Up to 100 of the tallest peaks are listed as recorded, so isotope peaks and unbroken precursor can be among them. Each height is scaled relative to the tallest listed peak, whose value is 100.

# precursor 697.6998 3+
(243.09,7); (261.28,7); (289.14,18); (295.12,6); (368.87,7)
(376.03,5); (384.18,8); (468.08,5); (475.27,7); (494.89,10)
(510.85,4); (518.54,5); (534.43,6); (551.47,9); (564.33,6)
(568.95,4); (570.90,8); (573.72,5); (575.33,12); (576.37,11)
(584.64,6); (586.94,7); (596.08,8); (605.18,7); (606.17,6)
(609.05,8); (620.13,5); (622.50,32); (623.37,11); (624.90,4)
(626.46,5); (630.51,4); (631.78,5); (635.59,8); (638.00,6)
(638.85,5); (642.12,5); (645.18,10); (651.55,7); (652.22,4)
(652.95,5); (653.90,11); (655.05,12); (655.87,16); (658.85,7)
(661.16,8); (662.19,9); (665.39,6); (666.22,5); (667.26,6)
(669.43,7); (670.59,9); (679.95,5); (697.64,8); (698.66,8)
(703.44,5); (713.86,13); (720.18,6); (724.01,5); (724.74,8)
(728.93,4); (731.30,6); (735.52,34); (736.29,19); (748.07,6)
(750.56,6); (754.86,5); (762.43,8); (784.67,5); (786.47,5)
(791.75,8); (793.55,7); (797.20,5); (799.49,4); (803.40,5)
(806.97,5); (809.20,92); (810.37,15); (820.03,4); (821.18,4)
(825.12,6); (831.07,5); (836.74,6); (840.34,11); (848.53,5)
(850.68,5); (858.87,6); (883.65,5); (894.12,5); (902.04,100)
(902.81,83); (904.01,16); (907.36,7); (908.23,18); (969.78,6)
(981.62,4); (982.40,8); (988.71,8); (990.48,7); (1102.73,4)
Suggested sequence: (cam)-AC(cam)WFILAAIYHLGAAGATK
Assignment confidence: 85%
Not ruled out: other (confidence 15%)
Modified residues: carbamidomethylation on the N-terminus and carbamidomethylation on C2
Chemical formula: C98H147N25O24S
Mass error: +0.2 ppm
Explained intensity: 33%
Bonds covered: 8 of 18
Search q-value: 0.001
Protein match: Unconventional myosin-XVIIIa (MYO18A, Q92614)
Location: 661-679
Taxon: Homo sapiens
Observed mass: 2090.078 Da
Peak labels:
mz,ion
518.54,y6
575.33,y7 +G
988.71,y10 +YHL
494.89,y10++
551.47,y11++ +I
809.20,y16++
902.04,y17++ +W
982.40,y18++ +C(cam)
289.14,b2 +(cam)-AC(cam)
475.27,b3 +W
848.53,b6 +FIL
622.50,y13++ or b4
735.52,b5 or y15++

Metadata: The analysed material came from Homo sapiens. The protease used was trypsin. The mass spectrometer used was LTQ Orbitrap Elite, with CID as the fragmentation method. Fragments were measured at unit resolution, so match them within 0.5 m/z.